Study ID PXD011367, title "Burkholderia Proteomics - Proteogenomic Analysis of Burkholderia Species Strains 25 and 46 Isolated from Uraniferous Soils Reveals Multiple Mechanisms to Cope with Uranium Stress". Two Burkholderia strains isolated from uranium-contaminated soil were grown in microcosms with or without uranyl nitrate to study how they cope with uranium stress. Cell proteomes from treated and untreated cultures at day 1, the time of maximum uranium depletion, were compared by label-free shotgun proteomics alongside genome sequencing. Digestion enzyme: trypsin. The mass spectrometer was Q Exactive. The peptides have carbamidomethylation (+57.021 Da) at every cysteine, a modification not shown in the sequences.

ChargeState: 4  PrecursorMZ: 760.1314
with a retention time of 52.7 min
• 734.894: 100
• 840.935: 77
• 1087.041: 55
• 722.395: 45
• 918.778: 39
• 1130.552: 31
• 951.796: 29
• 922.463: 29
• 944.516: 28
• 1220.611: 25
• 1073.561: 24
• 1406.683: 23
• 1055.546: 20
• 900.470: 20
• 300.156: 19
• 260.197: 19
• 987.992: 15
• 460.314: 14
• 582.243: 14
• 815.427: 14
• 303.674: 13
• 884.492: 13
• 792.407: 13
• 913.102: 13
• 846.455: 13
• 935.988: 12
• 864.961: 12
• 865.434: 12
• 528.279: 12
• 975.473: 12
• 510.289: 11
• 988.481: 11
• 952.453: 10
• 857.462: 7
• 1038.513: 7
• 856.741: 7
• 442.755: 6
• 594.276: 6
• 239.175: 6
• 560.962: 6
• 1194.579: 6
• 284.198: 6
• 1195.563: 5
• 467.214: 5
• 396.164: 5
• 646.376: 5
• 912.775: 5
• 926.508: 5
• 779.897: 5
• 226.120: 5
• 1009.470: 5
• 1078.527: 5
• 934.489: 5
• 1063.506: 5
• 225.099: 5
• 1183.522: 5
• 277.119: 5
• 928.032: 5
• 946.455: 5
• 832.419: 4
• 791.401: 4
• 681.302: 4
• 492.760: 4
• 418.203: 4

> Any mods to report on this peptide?
No modifications to list.

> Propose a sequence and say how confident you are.
LAVWGNHSPTMYPDFRFATAEGESLLK (confident)

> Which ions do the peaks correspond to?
{"225.099": "internal HS", "260.197": "y2", "284.198": "b3", "396.164": "internal GNHS", "460.314": "y4", "560.962": "y15+++", "646.376": "y6", "734.894": "y13++", "792.407": "y14++", "832.419": "y15-NH3++", "840.935": "y15++", "846.455": "y8", "856.741": "y23+++", "865.434": "b8", "918.778": "y24+++", "922.463": "y16++", "951.796": "y25+++", "975.473": "y26+++", "987.992": "y17++", "1038.513": "y18++", "1078.527": "y19-NH3++", "1087.041": "y19++", "1130.552": "y20++", "1194.579": "b11"}

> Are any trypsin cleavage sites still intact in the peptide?
Missed after R16; count 1.

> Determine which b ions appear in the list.
b3, b8 and b11.